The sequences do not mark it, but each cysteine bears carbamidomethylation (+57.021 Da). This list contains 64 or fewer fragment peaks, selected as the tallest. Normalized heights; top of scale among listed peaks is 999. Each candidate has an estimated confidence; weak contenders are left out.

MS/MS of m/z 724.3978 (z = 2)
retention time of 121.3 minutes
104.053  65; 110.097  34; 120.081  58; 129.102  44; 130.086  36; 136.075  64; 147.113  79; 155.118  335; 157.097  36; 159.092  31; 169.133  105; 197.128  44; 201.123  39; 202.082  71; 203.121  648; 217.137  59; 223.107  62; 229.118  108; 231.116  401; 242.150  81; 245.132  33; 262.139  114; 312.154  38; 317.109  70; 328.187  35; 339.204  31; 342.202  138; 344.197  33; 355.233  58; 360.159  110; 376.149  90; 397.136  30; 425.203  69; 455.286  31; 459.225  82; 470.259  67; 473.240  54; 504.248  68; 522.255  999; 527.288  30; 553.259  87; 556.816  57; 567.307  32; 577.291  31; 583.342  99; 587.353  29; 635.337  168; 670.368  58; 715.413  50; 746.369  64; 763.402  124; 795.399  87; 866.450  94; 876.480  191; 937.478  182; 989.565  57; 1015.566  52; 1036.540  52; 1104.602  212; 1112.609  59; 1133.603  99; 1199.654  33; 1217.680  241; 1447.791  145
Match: VMLDLLQIPYDK [almost certain, 99%]
Calculated mass: 1446.7792 Da; Precursor mass error: +1.2 ppm; Cleavages seen: 10 of 11; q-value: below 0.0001; Source protein: Inositol 1,4,5-trisphosphate-gated calcium channel ITPR3 (Itpr3, Q63269); Species: Rattus norvegicus
Marked peaks: 147.11: y1+ | 262.14: y2+ | 425.20: y3+ | 522.26: y4+ | 635.34: y5+ | 763.40: y6+ | 876.48: y7+ | 989.57: y8+ | 1104.60: y9+ | 1217.68: y10+ | 231.12: b2+ | 344.20: b3+ | 459.23: b4+ | 129.10: y1-H2O+ | 130.09: y1-NH3+ | 504.25: y4-H2O+ | 746.37: y6-NH3+ | 1199.65: y10-H2O+ | 203.12: a2+ | 1447.79: p+ | 201.12: int LD-CO | 217.14: int ML-CO | 229.12: int LD | 242.15: int LQ | 245.13: int ML | 339.20: int QIP | 342.20: int LDL | 355.23: int LLQ | 360.16: int MLD | 376.15: int PYD | 455.29: int LDLL | 470.26: int DLLQ | 473.24: int MLDL | 104.05: immonium M | 136.08: immonium Y

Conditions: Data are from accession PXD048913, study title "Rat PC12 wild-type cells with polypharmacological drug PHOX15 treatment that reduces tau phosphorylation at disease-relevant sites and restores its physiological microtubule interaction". Sample: Rattus norvegicus. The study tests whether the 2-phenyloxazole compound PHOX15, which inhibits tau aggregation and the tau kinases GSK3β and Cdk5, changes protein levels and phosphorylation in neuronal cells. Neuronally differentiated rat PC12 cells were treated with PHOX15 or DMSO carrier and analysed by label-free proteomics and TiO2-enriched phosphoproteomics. The sample was digested using trypsin. The experiment used Q Exactive as its mass spectrometer.